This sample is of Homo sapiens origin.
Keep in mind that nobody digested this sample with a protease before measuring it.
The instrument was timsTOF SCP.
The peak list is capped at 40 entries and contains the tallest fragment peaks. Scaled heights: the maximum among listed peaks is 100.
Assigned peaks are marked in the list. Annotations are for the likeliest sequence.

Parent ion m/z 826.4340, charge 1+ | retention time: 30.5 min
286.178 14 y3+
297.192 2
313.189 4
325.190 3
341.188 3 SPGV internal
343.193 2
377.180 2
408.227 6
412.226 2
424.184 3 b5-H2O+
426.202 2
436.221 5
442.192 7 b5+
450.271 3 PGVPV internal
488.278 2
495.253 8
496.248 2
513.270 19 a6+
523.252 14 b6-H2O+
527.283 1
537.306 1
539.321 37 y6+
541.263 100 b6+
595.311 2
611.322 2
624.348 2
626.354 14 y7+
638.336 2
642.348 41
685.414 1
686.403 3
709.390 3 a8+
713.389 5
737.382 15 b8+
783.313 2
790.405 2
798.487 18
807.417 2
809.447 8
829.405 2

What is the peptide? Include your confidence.
AESPGVPVA 99%

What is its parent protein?
Xylosyltransferase 2 (XYLT2, Q9H1B5), residues 85 to 93.

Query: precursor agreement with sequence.
Theoretical m/z = 826.4305, thus error = +4.2 ppm.